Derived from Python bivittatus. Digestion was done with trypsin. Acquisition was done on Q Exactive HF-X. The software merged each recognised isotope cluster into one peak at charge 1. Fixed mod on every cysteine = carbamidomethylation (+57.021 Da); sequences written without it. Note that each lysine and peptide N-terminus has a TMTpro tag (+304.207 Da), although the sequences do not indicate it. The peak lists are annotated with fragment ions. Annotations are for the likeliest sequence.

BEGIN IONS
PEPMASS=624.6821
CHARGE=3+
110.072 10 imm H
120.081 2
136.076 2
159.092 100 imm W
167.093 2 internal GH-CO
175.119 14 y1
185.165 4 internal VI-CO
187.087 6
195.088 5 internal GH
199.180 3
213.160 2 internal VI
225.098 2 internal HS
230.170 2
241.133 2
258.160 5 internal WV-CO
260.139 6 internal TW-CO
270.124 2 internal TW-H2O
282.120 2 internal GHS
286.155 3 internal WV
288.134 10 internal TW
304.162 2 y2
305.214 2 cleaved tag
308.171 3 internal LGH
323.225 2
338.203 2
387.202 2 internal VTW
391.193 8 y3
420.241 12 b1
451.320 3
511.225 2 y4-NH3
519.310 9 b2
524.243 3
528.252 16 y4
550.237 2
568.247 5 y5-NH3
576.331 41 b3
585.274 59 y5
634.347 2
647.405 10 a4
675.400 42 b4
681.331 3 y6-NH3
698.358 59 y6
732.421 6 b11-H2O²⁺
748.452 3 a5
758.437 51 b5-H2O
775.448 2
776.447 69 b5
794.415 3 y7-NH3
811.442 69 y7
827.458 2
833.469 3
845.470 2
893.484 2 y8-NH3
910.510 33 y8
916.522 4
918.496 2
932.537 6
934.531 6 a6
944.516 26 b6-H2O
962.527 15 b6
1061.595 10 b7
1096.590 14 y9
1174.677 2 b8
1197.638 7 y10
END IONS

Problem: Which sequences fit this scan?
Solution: DVGVTWVILGHSER
ID confidence: near certain, 99%

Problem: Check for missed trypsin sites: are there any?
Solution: There are none.

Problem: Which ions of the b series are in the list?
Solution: b1, b2, b3, b4, b5, b6, b7 and b8.